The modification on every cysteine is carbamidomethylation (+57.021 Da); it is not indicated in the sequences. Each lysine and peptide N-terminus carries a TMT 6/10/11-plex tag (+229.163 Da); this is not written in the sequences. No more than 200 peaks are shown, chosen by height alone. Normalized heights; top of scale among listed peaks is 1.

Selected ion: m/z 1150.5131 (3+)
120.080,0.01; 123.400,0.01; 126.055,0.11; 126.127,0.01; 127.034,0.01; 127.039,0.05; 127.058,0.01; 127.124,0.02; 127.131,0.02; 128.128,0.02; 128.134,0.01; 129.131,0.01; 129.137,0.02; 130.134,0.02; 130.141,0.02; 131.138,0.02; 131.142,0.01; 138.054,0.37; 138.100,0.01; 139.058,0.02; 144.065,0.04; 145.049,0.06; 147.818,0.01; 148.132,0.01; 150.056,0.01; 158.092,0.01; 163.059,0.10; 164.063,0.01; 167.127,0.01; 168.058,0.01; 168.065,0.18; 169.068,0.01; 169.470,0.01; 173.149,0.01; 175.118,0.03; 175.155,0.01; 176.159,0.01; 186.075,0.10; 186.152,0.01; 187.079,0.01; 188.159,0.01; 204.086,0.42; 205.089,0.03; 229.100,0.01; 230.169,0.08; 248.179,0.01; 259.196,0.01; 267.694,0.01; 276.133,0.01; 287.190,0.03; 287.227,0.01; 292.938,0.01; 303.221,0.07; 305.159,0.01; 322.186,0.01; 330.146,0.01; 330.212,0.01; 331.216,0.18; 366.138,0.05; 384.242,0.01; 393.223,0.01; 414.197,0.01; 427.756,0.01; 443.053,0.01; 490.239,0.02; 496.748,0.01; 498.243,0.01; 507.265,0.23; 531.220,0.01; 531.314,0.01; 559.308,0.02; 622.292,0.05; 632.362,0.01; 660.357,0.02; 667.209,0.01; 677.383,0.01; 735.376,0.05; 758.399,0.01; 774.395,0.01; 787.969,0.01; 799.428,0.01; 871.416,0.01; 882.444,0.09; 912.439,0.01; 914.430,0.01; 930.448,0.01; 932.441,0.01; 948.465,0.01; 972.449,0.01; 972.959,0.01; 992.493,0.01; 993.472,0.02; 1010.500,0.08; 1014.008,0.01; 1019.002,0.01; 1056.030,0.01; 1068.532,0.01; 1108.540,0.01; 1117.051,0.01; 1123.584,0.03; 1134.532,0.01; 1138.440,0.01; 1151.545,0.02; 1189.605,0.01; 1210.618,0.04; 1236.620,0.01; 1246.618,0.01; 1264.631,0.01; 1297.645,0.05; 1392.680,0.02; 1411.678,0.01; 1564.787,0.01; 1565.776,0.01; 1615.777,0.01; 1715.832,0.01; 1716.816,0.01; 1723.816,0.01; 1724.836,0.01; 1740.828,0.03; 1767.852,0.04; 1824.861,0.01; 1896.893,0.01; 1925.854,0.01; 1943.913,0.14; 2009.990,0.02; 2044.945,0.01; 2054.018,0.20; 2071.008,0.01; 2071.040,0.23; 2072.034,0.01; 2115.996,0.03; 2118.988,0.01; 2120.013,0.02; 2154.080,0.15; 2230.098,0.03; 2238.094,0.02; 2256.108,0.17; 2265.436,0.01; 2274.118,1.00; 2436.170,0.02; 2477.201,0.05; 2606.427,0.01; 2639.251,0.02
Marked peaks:
  175.118 y1
  322.186 y2
  507.265 y4
  622.292 y5
  735.376 y6
  882.444 y7
  1010.500 y8
  1123.584 y9
  1210.618 y10
  1297.645 y11
  1740.828 y15
  331.216 b1
  559.308 b3
  660.357 b4
  774.395 b5
  1564.787 b12
  305.159 y2-NH3
  490.239 y4-NH3
  992.493 y8-H2O
  993.472 y8-NH3
  1723.816 y15-NH3
  303.221 a1
  531.314 a3
  632.362 a4
  138.054 oxonium HexNAc fragment
  144.065 oxonium HexNAc fragment
  168.065 oxonium HexNAc-2H2O
  186.075 oxonium HexNAc-H2O
  204.086 oxonium HexNAc
  366.138 oxonium HexHexNAc
  2071.040 Y0
  2274.118 Y1
  2477.201 Y2
  2639.251 Y3
  229.100 internal PM
  276.133 internal QF
  330.146 internal PMT
  414.197 internal LDNA
  531.220 internal PMTNS
  120.080 imm F
  230.169 intact tag
  126.127 reporter ion
  127.124 reporter ion
  127.131 reporter ion
  128.128 reporter ion
  128.134 reporter ion
  129.131 reporter ion
  129.137 reporter ion
  130.134 reporter ion
  130.141 reporter ion
  131.138 reporter ion
  131.142 reporter ion
  139.058 oxonium HexNAc fragment isotope
  169.068 oxonium HexNAc-2H2O isotope
  187.079 oxonium HexNAc-H2O isotope
  205.089 oxonium HexNAc isotope
  2072.034 Y0 isotope
Candidate: TPMTN[+1378.4757]SSIQFLDNAFR, fairly high
Molecular formula: C140[13C]4H230N25[15N]O68S; Calculated mass: 3448.5164 Da; Precursor mass error: +0.3 ppm; Intensity explained: 72%; Cleavages seen: 13 of 15; Protein match: N-acetylglucosamine-6-sulfatase (GNS, P15586); Location: 275-290; Observed mass: 3448.517 Da

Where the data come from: Sample from Homo sapiens. The sample: strain: hiPSC-derived retinal pigment epithelium (from IMR-90 fibroblast iPSCs); material: cells. Digestion protease: trypsin. The experiment used Q Exactive as its mass spectrometer. These are deconvoluted peaks, so an ion of higher charge, the precursor included, can appear at its 1+ m/z.